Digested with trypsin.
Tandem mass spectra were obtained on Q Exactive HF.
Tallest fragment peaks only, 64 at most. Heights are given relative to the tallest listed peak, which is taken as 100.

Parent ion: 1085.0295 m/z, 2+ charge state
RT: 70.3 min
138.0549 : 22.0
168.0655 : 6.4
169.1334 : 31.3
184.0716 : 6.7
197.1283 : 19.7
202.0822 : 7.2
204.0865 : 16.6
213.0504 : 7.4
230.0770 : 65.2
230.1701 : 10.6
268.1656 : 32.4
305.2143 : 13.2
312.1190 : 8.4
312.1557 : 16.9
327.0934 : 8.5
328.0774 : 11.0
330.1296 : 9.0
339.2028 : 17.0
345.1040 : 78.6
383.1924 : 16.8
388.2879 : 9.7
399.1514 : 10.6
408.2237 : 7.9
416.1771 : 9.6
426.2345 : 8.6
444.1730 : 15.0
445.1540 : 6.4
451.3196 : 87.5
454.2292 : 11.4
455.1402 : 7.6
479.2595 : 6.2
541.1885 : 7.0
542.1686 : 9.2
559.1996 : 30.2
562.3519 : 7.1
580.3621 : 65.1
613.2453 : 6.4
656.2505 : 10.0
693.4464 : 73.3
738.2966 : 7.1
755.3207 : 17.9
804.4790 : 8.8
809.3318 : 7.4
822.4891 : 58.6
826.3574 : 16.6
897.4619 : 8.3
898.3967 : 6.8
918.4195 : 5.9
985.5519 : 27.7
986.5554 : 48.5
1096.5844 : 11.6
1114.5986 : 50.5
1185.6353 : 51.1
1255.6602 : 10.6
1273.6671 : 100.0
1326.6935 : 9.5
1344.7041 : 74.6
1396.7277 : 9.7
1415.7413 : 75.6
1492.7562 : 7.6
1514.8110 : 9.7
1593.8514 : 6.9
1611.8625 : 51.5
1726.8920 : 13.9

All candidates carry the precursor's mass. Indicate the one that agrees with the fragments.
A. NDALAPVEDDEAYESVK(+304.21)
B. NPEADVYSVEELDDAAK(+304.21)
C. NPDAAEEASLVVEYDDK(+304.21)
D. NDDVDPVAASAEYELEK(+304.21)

Choice D (NDDVDPVAASAEYELEK(+304.21)). Per candidate, the matched b and y ions number 2 for A, 1 for B, 1 for C and 14 for D.

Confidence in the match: very strong
Matched peaks: y1 = 451.3196; y2 = 580.3621; y3 = 693.4464; y4 = 822.4891; y5 = 985.5519; y6 = 1114.5986; y7 = 1185.6353; b2 = 230.0770; b3 = 345.1040; b4 = 444.1730; b5 = 559.1996; b6 = 656.2505; b7 = 755.3207; b8 = 826.3574; y2-H2O = 562.3519; y4-H2O = 804.4790; y6-H2O = 1096.5844; y10-H2O = 1396.7277; b2-NH3 = 213.0504; b3-H2O = 327.0934; b3-NH3 = 328.0774; b5-H2O = 541.1885; b5-NH3 = 542.1686; b7-NH3 = 738.2966; b8-NH3 = 809.3318; a2 = 202.0822; a4 = 416.1771; internal PV-CO = 169.1334; internal PV = 197.1283; internal PVA = 268.1656; internal VDP = 312.1557; internal DDV = 330.1296; internal PVAA = 339.2028; internal DPVA = 383.1924; internal PVAAS = 426.2345; internal DDVD = 445.1540; whole tag = 305.2143